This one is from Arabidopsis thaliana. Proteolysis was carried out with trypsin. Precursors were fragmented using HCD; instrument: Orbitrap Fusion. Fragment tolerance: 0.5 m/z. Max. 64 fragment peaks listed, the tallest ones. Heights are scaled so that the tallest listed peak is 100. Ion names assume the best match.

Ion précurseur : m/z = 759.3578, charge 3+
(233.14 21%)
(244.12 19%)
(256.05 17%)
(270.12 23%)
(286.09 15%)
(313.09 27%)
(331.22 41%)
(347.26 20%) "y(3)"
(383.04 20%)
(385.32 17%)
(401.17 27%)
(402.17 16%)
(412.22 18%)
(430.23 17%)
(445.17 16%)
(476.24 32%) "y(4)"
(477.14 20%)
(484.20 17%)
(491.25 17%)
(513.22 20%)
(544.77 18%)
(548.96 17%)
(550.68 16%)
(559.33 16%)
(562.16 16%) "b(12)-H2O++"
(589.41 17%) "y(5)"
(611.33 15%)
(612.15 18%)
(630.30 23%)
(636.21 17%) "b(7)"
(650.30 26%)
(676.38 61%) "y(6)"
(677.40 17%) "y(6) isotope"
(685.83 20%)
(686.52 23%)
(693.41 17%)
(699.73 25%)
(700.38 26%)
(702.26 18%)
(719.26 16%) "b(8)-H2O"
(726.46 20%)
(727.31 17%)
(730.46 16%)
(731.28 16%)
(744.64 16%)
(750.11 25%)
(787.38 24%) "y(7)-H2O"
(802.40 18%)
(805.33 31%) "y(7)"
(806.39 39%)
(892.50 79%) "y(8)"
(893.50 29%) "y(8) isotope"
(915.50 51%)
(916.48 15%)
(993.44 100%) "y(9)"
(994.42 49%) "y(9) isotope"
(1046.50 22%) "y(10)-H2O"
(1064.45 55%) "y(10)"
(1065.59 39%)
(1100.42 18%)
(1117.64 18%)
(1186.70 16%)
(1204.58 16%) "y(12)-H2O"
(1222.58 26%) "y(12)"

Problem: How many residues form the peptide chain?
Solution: 23 residues in total.

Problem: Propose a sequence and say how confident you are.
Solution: SSSSVTSTTSESAATSESIESLK - 99%

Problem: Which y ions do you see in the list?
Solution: y3, y4, y5, y6, y7, y8, y9, y10 and y12.

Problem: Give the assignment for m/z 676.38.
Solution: m/z 676.38 = y(6); the last 6 residues (SIESLK), charge 1+.